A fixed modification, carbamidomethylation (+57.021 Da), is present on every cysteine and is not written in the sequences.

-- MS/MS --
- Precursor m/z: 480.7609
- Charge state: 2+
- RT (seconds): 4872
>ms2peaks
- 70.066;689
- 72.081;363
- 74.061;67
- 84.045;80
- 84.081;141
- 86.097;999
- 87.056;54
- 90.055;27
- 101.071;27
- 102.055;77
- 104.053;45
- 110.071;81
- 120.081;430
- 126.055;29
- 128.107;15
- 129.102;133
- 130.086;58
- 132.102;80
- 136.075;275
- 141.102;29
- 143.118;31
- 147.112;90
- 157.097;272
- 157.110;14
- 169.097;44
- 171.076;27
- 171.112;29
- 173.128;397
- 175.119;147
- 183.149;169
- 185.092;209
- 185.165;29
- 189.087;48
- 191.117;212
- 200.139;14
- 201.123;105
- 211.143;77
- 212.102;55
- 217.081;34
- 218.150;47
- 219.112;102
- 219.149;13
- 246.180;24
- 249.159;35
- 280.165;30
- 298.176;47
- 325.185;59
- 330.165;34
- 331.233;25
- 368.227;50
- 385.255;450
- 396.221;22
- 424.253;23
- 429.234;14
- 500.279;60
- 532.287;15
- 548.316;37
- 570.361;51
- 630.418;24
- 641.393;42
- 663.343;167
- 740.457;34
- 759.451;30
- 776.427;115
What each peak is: immonium L/I 86.097 | immonium P 70.066 | y3 385.255 | immonium Y 136.075 | a2 157.097 | b2 185.092 | internal PL-28 183.149 | y5 663.343 | y1 175.119 | y6 776.427 | internal PL 211.143 | y4 500.279 | y3-17 368.227 | b3 298.176 | b3-18 280.165 | y1-18 157.110
Match: SPLYDPLR (confident, 99%)
Modifications: none
Chemical formula: C44H69N11O13
Error: -0.4 ppm
Share of listed intensity explained: 52%
Bond coverage: 5 of 7
Precursor neutral mass: 959.507 Da
Residues whose order the peaks leave open: S1-P2, P6-L7

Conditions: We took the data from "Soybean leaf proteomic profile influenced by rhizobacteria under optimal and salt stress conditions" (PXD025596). In terms of species, the sample is from Glycine max. Digestion: trypsin. The mass spectrometer used for acquisition was Q Exactive HF.